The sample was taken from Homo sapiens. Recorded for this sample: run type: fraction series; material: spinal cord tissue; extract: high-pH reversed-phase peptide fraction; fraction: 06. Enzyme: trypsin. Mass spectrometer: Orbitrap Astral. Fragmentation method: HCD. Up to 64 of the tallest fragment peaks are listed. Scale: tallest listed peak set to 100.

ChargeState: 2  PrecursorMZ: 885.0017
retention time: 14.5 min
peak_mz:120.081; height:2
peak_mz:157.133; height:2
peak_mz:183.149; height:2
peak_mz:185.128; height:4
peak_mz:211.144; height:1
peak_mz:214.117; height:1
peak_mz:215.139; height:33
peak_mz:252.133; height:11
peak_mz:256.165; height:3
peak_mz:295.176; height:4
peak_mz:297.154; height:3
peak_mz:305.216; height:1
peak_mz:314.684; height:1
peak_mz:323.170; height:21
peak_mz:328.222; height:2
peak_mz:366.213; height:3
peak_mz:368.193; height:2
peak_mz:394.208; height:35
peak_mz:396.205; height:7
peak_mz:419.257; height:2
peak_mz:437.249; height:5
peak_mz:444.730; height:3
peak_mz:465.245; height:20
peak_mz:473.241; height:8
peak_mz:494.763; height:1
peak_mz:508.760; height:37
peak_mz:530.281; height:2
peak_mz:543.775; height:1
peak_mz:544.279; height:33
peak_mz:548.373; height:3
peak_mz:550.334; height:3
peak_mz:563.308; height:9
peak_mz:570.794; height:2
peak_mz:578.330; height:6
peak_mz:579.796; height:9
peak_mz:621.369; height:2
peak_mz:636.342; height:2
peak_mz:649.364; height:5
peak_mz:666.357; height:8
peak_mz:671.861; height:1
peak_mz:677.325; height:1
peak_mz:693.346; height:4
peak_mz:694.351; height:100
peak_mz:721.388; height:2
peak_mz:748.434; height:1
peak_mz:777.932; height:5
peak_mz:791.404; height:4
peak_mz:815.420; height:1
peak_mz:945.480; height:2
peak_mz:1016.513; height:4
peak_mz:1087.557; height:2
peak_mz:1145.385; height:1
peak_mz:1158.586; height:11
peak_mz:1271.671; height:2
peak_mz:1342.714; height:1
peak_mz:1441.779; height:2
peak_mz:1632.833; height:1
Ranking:
- (tmtpro)-NSGMPPGAAAIAVLPV (99%)
Precursor mass error: +0.6 ppm; Protein match: Dihydropteridine reductase (QDPR, P09417); Neutral mass: 1767.989 Da; Order not shown by the fragments: S2-G3, P6-G7, P15-V16
Annotated peaks: {"internal AAA": 214.12, "y2": 215.14, "internal PPG": 252.13, "internal AAI": 256.17, "internal PGAA": 297.15, "whole tag": 305.22, "internal PPGA": 323.17, "y3": 328.22, "internal PGAAA": 368.19, "internal PPGAA": 394.21, "b1": 419.26, "internal PPGAAA": 465.25, "b3": 563.31, "a4": 666.36, "b4-NH3": 677.33, "b4": 694.35, "b5": 791.40, "b7": 945.48, "b8": 1016.51, "b9": 1087.56, "b10": 1158.59, "b11": 1271.67, "b12": 1342.71, "b13": 1441.78}